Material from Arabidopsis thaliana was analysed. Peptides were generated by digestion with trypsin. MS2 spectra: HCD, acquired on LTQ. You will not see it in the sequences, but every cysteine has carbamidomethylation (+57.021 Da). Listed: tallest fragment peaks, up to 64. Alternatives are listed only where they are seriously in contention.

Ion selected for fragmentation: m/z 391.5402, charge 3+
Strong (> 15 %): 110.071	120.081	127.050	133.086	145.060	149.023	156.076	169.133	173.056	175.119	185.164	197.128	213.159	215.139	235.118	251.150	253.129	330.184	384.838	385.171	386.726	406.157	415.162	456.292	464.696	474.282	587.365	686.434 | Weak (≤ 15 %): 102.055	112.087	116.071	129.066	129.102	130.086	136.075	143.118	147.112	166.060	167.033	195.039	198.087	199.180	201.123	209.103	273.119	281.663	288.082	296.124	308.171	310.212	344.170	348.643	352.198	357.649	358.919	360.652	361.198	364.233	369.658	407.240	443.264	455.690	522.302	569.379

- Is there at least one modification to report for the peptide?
  No, none.

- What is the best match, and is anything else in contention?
  1. DGDLLHAVVPH | 0.99

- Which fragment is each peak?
  y2 (253.129), Imm-H (110.071), y1 (156.076), y6++ (330.184), y2-H2O (235.118), y7++ (386.726), a2 (145.060), b2 (173.056), y5 (522.302), internal-HAVV (407.240), y8++ (443.264), y3 (352.198), internal-HAV (308.171), b3 (288.082), internal-LLH (364.233)

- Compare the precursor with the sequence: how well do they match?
  The theoretical value, m/z 391.5401, yields a relative error of +0.2 ppm.

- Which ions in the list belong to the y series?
  y1, y2, y3, y5, y6, y7 and y8.

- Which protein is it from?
  Dihydroorotase, mitochondrial (PYR4, O04904), residues 49 to 59.

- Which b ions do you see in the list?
  b2 and b3.